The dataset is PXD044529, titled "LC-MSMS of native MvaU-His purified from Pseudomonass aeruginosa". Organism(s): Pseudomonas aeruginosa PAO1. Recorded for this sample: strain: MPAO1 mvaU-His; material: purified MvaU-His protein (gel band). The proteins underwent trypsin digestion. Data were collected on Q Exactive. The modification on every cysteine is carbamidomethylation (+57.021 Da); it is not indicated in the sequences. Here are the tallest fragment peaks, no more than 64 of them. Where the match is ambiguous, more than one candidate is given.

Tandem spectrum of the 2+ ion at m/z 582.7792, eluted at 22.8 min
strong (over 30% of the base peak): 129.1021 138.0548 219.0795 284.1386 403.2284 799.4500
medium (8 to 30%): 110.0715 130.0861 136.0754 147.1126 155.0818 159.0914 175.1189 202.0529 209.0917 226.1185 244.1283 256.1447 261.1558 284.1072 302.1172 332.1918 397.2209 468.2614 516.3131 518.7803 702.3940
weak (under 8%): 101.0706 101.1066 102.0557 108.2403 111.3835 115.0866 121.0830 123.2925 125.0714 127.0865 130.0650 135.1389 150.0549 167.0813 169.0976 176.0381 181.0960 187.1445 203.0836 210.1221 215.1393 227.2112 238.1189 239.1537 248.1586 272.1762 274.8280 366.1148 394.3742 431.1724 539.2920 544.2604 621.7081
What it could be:
1) AM[+15.9949]M[+15.9949]PWIAANK (prob. 99%)
Modifications: oxidation on M2 and oxidation on M3 | Chemical formula: C51H81N13O14S2 | Calculated mass: 1163.5467 Da | Mass error: -2.5 ppm | Intensity explained: 52% | Backbone bonds with an ion: 8 of 9 | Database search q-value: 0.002 | Protein match: Ketol-acid reductoisomerase (NADP(+)) (ilvC, Q9HVA2) | Observed mass: 1163.544 Da
Matched peaks: 129.1021 (y(1)-H2O); 219.0795 (b(2)); 799.4500 (y(7)); 403.2284 (y(4)); 147.1126 (y(1)); 130.0861 (y(1)-NH3); 302.1172 (b(3)-CH4SO); 261.1558 (y(2)); 397.2209 (PWI internal); 516.3131 (y(5)); 468.2614 (PWIA internal); 332.1918 (y(3)); 155.0818 (b(2)-CH4SO); 159.0914 (W immonium); 702.3940 (y(6)); 244.1283 (y(2)-NH3); 431.1724 (M[+15.9949]PW internal); 544.2604 (M[+15.9949]PWI internal); 101.1066 (K immonium); 366.1148 (b(3))